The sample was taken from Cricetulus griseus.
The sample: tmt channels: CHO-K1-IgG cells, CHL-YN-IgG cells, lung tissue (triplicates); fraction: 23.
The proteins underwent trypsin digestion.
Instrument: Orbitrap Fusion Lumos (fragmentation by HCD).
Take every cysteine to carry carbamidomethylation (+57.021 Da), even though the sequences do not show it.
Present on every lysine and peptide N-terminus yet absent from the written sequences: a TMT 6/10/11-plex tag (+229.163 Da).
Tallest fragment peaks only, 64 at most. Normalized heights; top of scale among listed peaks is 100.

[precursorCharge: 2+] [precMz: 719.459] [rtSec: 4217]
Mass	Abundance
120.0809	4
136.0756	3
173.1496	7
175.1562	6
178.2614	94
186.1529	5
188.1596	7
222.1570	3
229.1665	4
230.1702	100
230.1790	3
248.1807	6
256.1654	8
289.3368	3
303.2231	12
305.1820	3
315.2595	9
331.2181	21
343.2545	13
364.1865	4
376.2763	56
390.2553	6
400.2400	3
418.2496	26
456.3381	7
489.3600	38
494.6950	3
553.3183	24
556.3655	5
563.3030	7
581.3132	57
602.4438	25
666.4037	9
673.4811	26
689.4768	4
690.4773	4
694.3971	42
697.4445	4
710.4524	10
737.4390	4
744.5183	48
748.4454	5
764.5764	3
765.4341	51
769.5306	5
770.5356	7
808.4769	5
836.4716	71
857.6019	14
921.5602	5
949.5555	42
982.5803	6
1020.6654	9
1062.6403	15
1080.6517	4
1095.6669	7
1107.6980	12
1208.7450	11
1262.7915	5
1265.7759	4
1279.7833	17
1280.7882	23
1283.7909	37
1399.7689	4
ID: TSYIAALLK (near certain, 99%)
Mods: only the fixed ones; Explained intensity: 70%; Backbone bonds with an ion: 8 of 8; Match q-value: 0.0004; Measured neutral mass: 1436.903 Da
Assigned peaks:
* 376.28 = y1
* 489.36 = y2
* 602.44 = y3
* 673.48 = y4
* 744.52 = y5
* 857.60 = y6
* 1020.67 = y7
* 1107.70 = y8
* 331.22 = b1
* 418.25 = b2
* 581.31 = b3
* 694.40 = b4
* 765.43 = b5
* 836.47 = b6
* 949.56 = b7
* 1062.64 = b8
* 400.24 = b2-H2O
* 563.30 = b3-H2O
* 303.22 = a1
* 390.26 = a2
* 553.32 = a3
* 666.40 = a4
* 737.44 = a5
* 808.48 = a6
* 921.56 = a7
* 710.45 = parent-H2O²⁺
* 256.17 = internal IAA
* 364.19 = internal SYI
* 136.08 = immonium Y
* 230.17 = tag ion